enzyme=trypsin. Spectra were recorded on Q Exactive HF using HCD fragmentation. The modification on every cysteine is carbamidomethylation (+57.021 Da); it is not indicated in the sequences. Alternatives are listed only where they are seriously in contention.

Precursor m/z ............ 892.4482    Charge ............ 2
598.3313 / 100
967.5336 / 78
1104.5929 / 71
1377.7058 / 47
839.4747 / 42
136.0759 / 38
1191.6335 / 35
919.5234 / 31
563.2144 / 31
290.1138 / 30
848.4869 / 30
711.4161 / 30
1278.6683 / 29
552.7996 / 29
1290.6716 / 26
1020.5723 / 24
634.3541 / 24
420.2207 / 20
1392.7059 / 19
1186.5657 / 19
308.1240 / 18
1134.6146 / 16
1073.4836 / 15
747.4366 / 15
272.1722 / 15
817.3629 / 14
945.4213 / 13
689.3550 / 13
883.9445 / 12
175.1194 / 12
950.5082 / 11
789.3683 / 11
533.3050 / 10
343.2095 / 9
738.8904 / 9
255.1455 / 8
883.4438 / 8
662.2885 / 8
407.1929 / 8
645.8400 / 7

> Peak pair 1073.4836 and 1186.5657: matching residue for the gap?
A gap of 113.0821 fits leucine or isoleucine (L/I), residue mass 113.0841.

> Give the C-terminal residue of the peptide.
Arginine (R)

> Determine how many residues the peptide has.
The peptide has 16 residues.

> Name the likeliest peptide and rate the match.
GSYVSWHQQLPGTAPR (almost certain, 99%)

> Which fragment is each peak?
y1+ = 175.1194; y2+ = 272.1722; y3+ = 343.2095; y6+ = 598.3313; y7+ = 711.4161; y8+ = 839.4747; y9+ = 967.5336; y10+ = 1104.5929; y10++ = 552.7996; y11+ = 1290.6716; y11++ = 645.8400; y12+ = 1377.7058; y12++ = 689.3550; y13++ = 738.8904; b3+ = 308.1240; b4+ = 407.1929; b7+ = 817.3629; b8+ = 945.4213; b9+ = 1073.4836; b10+ = 1186.5657; y2-NH3+ = 255.1455; y9-NH3+ = 950.5082; b3-H2O+ = 290.1138; b6-H2O+ = 662.2885; a7+ = 789.3683; prec-H2O++ = 883.4438; imm Y = 136.0759; prec-H2O++ isotope = 883.9445

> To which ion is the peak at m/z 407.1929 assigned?
m/z 407.1929 is identified as b4+, representing the first 4 residues (GSYV), charge 1+.

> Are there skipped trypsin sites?
It has none.

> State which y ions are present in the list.
y1, y2, y3, y6, y7, y8, y9, y10, y11, y12 and y13.